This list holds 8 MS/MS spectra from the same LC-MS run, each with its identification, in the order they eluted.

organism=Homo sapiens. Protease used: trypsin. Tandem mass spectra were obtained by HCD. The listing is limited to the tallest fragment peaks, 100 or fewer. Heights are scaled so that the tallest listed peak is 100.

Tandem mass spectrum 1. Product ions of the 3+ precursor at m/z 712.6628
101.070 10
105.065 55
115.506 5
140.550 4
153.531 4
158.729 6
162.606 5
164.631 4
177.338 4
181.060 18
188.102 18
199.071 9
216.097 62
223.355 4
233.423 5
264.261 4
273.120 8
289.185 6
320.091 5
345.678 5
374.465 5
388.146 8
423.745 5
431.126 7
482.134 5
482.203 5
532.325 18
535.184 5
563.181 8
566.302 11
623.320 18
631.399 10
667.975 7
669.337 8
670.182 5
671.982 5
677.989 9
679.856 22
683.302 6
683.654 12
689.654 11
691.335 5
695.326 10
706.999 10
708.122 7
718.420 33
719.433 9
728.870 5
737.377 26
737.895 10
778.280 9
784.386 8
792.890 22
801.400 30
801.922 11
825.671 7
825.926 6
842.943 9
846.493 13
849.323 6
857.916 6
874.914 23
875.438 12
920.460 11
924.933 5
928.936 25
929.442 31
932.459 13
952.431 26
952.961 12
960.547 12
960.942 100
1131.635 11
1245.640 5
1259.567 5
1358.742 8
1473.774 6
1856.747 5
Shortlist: {"SQGDM(+15.99)QDLNGNNQSVTRQK": "confident, 99%"}
Stretches of unproven order: G10-N12, T16-K19
Ion assignments:
| m/z | ion |
|---|---|
| 101.070 | Imm-Q |
| 188.102 | a2 |
| 199.071 | b2-NH3 |
| 216.097 | b2 |
| 273.120 | b3 |
| 320.091 | int(GDM(+15.99)) |
| 388.146 | b4 |
| 423.745 | y7(2+) |
| 532.325 | y4 |
| 535.184 | b5 |
| 566.302 | y10(2+) |
| 623.320 | y11(2+) |
| 631.399 | y5 |
| 679.856 | y12(2+) |
| 683.654 | y18(3+) |
| 691.335 | p-CH4SO(3+) |
| 706.999 | p-NH3(3+) |
| 718.420 | y6 |
| 728.870 | y13-NH3(2+) |
| 737.377 | y13(2+) |
| 778.280 | b7 |
| 792.890 | y14-NH3(2+) |
| 801.400 | y14(2+) |
| 846.493 | y7 |
| 874.914 | y15(2+) |
| 952.431 | y17-NH3(2+) |
| 960.942 | y17(2+) |
| 1245.640 | y11 |

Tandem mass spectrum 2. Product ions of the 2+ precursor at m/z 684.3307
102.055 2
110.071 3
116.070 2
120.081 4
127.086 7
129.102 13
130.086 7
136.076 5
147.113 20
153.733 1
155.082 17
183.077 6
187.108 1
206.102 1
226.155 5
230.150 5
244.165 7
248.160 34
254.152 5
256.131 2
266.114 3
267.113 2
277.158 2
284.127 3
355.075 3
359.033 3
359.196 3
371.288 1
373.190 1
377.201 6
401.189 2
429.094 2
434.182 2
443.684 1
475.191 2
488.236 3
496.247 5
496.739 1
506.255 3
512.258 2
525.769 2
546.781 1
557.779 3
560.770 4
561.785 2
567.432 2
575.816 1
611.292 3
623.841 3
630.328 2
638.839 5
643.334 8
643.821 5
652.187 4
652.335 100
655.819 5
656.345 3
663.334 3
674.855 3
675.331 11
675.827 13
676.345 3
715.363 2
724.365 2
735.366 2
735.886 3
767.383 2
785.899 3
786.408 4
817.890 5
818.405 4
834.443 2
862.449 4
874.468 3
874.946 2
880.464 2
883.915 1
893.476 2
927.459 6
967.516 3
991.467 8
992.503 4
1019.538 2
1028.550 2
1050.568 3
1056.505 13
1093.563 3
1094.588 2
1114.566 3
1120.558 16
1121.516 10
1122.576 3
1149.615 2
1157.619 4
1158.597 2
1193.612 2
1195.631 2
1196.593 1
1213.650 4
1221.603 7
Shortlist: {"GPVM(+15.99)SRAFEETK": "confident, 99%"}
Stretches of unproven order: none
Ion assignments:
| m/z | ion |
|---|---|
| 102.055 | Imm-E |
| 120.081 | Imm-F |
| 127.086 | a2 |
| 129.102 | y1-H2O |
| 130.086 | y1-NH3 |
| 147.113 | y1 |
| 155.082 | b2 |
| 226.155 | a3 |
| 230.150 | y2-H2O |
| 248.160 | y2 |
| 254.152 | b3 |
| 359.196 | y3-H2O |
| 373.190 | a4 |
| 377.201 | y3 |
| 401.189 | b4 |
| 488.236 | y4-H2O |
| 496.247 | b9(2+) |
| 506.255 | y4 |
| 560.770 | b10(2+) |
| 611.292 | b11(2+) |
| 652.335 | p-CH4SO(2+) |
| 655.819 | y11(2+) |
| 675.331 | p-H2O(2+) |
| 675.827 | p-NH3(2+) |
| 715.363 | b7 |
| 724.365 | y6 |
| 862.449 | y7-H2O |
| 880.464 | y7 |
| 991.467 | b9 |
| 1196.593 | y10-NH3 |

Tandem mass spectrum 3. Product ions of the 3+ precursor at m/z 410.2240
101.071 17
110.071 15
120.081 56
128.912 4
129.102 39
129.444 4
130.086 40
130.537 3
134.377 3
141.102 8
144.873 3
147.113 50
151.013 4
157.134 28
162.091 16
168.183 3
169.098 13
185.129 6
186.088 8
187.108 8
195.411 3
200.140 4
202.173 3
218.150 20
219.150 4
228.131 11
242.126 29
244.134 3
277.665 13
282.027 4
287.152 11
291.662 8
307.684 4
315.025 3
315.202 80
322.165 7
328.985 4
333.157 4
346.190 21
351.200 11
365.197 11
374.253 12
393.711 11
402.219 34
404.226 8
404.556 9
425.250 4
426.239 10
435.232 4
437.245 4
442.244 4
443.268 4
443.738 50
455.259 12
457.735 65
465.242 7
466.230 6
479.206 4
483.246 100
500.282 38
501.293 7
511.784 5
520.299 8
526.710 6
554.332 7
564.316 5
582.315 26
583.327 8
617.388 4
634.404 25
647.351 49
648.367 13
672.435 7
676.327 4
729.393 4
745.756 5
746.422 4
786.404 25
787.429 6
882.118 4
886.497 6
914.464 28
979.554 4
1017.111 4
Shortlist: {"(+42.01)-FRHVFGQPAK": "confident, 99%"}
Stretches of unproven order: none
Ion assignments:
| m/z | ion |
|---|---|
| 101.071 | Imm-Q |
| 110.071 | Imm-H |
| 120.081 | Imm-F |
| 129.102 | y1-H2O |
| 130.086 | y1-NH3 |
| 141.102 | int(PA-CO) |
| 147.113 | y1 |
| 162.091 | a1 |
| 169.098 | int(PA) |
| 186.088 | int(GQ) |
| 200.140 | y2-H2O |
| 218.150 | y2 |
| 242.126 | b3(2+) |
| 291.662 | b4(2+) |
| 315.202 | y3 |
| 333.157 | int(FGQ) |
| 346.190 | b2 |
| 365.197 | b5(2+) |
| 393.711 | b6(2+) |
| 404.226 | p-H2O(3+) |
| 404.556 | p-NH3(3+) |
| 425.250 | y4-H2O |
| 426.239 | y4-NH3 |
| 442.244 | y8(2+) |
| 443.268 | y4 |
| 455.259 | a3 |
| 457.735 | b7(2+) |
| 465.242 | b3-H2O |
| 483.246 | b3 |
| 500.282 | y5 |
| 511.784 | y9-NH3(2+) |
| 520.299 | y9(2+) |
| 582.315 | b4 |
| 647.351 | y6 |
| 729.393 | b5 |
| 746.422 | y7 |
| 786.404 | b6 |
| 914.464 | b7 |

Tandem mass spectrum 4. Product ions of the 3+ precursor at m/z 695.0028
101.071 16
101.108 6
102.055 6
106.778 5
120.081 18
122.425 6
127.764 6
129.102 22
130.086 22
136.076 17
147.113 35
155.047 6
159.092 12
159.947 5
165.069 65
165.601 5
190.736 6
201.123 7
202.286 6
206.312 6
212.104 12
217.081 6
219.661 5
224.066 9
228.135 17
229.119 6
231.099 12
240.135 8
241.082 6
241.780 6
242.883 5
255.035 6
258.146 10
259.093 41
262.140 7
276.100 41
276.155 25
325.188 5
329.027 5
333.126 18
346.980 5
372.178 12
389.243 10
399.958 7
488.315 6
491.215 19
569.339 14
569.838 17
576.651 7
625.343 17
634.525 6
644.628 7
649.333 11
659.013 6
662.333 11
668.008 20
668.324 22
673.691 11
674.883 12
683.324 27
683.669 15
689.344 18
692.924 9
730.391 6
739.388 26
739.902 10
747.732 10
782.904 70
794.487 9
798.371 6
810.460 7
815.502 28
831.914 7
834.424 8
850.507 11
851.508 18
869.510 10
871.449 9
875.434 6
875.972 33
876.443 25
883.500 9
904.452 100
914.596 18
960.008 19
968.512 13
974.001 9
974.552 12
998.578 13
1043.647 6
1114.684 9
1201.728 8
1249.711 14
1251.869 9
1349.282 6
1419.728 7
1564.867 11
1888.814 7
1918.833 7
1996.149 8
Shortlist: {"M(+15.99)QGWSEVFQSRQDVLEK": "confident, 99%"}
Stretches of unproven order: M1-Q2, E6-V7, F8-D13
Ion assignments:
| m/z | ion |
|---|---|
| 101.071 | Imm-Q |
| 101.108 | Imm-K |
| 102.055 | Imm-E |
| 120.081 | Imm-F |
| 129.102 | y1-H2O |
| 130.086 | y1-NH3 |
| 147.113 | y1 |
| 159.092 | Imm-W |
| 212.104 | b2-CH4SO |
| 258.146 | y2-H2O |
| 276.100 | b2 |
| 276.155 | y2 |
| 333.126 | b3 |
| 389.243 | y3 |
| 488.315 | y4 |
| 625.343 | y10(2+) |
| 730.391 | y12-H2O(2+) |
| 739.388 | y12(2+) |
| 782.904 | y13(2+) |
| 904.452 | y15(2+) |

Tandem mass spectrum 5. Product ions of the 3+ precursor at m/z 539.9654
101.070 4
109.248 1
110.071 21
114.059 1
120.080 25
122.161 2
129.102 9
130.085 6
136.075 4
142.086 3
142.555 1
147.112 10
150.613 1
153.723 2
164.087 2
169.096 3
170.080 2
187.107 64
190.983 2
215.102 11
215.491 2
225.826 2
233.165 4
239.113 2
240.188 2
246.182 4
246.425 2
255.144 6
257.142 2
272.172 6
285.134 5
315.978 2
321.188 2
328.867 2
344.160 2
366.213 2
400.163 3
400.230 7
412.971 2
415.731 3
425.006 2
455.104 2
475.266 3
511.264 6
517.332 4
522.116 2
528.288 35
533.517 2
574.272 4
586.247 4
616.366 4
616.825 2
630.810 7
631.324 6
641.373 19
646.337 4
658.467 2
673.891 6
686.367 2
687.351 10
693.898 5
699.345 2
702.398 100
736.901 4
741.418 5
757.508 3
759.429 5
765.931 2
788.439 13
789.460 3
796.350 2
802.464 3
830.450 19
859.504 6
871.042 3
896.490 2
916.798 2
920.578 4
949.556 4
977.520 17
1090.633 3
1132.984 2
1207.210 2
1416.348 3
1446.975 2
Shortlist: {"DVGFRAIAFLQQPR": "confident, 99%"}
Stretches of unproven order: D1-V2, F4-A6, I7-A8, P13-R14
Ion assignments:
| m/z | ion |
|---|---|
| 101.070 | Imm-Q |
| 120.080 | Imm-F |
| 187.107 | a2 |
| 215.102 | b2 |
| 255.144 | y2-NH3 |
| 272.172 | y2 |
| 321.188 | y5(2+) |
| 400.230 | y3 |
| 415.731 | b8(2+) |
| 511.264 | y4-NH3 |
| 528.288 | y4 |
| 641.373 | y5 |
| 646.337 | b6 |
| 673.891 | y11(2+) |
| 702.398 | y12(2+) |
| 788.439 | y6 |
| 830.450 | b8 |
| 977.520 | b9 |

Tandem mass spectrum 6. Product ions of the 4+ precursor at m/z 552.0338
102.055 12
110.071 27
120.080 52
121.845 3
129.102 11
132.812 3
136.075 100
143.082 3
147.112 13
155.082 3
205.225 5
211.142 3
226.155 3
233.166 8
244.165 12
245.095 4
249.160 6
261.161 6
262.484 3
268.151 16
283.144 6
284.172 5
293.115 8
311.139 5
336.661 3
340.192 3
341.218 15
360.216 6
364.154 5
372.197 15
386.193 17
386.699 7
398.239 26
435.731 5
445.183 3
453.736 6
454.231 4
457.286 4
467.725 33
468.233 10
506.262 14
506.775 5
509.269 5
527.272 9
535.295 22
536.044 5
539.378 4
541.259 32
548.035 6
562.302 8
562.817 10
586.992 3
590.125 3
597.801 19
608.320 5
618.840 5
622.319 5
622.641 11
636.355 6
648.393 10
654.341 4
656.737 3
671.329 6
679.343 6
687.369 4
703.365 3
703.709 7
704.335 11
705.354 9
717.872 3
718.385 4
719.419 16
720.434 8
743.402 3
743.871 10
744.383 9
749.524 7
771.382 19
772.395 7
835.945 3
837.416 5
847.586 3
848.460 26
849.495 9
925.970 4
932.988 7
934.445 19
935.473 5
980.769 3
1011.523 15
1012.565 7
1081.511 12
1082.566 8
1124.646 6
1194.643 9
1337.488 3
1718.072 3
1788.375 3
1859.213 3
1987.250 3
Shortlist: {"PM(+15.99)VRDGVYFLYEALHGPPK": "confident, 99%"}
Stretches of unproven order: V3-G6, A13-L14
Ion assignments:
| m/z | ion |
|---|---|
| 102.055 | Imm-E |
| 110.071 | Imm-H |
| 120.080 | Imm-F |
| 129.102 | y1-H2O |
| 136.075 | Imm-Y |
| 147.112 | y1 |
| 155.082 | int(GP) |
| 226.155 | y2-H2O |
| 233.166 | int(FL-CO) |
| 244.165 | y2 |
| 245.095 | b2 |
| 261.161 | int(FL) |
| 268.151 | y5(2+) |
| 283.144 | int(YF-CO) |
| 293.115 | int(YE) |
| 311.139 | int(YF) |
| 336.661 | b6(2+) |
| 341.218 | y3 |
| 360.216 | y7(2+) |
| 386.193 | b7(2+) |
| 398.239 | y4 |
| 467.725 | b8(2+) |
| 506.262 | y9(2+) |
| 535.295 | y5 |
| 541.259 | b9(2+) |
| 597.801 | b10(2+) |
| 654.341 | y17(3+) |
| 703.365 | y18(3+) |
| 717.872 | y12(2+) |
| 719.419 | y7 |
| 771.382 | b7 |
| 848.460 | y8 |
| 934.445 | b8 |
| 1011.523 | y9 |
| 1081.511 | b9 |

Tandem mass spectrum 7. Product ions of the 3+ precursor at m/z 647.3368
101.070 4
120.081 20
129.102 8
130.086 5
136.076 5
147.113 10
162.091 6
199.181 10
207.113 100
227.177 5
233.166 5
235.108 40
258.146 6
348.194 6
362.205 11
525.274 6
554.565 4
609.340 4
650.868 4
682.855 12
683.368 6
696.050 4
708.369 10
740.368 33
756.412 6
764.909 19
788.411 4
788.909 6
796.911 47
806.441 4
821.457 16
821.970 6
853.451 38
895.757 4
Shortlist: {"SFILDFM(+15.99)LRYLYSQK": "confident, 99%"}
Stretches of unproven order: S1-F2, F6-L11, S13-Q14
Ion assignments:
| m/z | ion |
|---|---|
| 101.070 | Imm-Q |
| 120.081 | Imm-F |
| 129.102 | y1-H2O |
| 130.086 | y1-NH3 |
| 136.076 | Imm-Y |
| 147.113 | y1 |
| 199.181 | int(IL-CO) |
| 207.113 | a2 |
| 227.177 | int(IL) |
| 235.108 | b2 |
| 258.146 | y2-NH3 |
| 348.194 | b3 |
| 362.205 | y3 |
| 525.274 | y4 |
| 682.855 | y10(2+) |
| 708.369 | b11(2+) |
| 740.368 | y11(2+) |
| 764.909 | y12-CH4SO(2+) |
| 796.911 | y12(2+) |
| 821.457 | y13-CH4SO(2+) |
| 853.451 | y13(2+) |

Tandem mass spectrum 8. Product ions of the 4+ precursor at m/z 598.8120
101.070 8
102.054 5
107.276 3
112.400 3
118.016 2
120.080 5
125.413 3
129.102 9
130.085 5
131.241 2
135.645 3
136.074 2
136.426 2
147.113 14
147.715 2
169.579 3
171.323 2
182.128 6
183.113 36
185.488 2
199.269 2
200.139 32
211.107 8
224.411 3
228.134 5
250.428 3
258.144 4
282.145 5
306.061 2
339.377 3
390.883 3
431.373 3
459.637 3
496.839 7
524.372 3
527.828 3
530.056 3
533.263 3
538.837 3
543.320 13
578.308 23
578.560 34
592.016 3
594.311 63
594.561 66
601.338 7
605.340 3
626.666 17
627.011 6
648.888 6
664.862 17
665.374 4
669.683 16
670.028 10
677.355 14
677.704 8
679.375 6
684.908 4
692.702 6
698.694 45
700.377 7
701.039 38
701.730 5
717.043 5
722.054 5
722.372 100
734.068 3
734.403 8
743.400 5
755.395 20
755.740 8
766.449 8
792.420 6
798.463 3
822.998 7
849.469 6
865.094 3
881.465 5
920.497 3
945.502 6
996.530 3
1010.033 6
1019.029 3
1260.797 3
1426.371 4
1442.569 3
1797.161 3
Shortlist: {"QVASEM(+15.99)RFVQDLVRALEQEK": "probable, 90%"}
Stretches of unproven order: M6-V9, Q10-D11, L12-E19
Ion assignments:
| m/z | ion |
|---|---|
| 101.070 | a1 |
| 102.054 | Imm-E |
| 120.080 | Imm-F |
| 129.102 | y1-H2O |
| 130.085 | y1-NH3 |
| 147.113 | y1 |
| 200.139 | a2 |
| 211.107 | b2-NH3 |
| 228.134 | b2 |
| 258.144 | y2-H2O |
| 282.145 | b3-NH3 |
| 543.320 | y9(2+) |
| 594.311 | p-H2O(4+) |
| 594.561 | p-NH3(4+) |
| 626.666 | y15(3+) |
| 664.862 | y11(2+) |
| 669.683 | y16(3+) |
| 698.694 | y17(3+) |
| 722.372 | y18(3+) |
| 755.395 | y19(3+) |